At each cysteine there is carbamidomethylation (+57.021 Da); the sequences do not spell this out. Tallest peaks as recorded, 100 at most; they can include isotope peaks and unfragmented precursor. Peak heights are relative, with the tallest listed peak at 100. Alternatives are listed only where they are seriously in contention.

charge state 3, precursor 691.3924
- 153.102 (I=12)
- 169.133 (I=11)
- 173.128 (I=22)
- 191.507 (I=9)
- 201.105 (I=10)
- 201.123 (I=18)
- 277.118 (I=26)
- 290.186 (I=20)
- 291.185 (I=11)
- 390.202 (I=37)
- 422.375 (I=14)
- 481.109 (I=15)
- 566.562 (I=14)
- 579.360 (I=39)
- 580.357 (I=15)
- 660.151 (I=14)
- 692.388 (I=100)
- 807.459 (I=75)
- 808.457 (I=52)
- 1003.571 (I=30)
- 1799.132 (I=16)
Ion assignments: 579.360 (y5), 290.186 (y5++), 807.459 (y7 +PM), 1003.571 (y9 +PV), 201.123 (b2 +SL), 173.128 (a2), 808.457 (y7 M+1)
Assignment: SLVNTLLEQAPVPMPPIPR [0.60]

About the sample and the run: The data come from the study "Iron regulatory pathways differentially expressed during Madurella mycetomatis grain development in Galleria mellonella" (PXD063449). The sample material stems from Madurella mycetomatis. Conditions of this sample: strain: MM55; material: mycelia; treatment: iron limitation; time: 7 days; medium: iron-deplete yeast nitrogen base with glucose and glutamine, pH 6.5; extract: SDS lysate, FASP tryptic digest. Proteolysis was carried out with trypsin. Acquired on Q Exactive with HCD.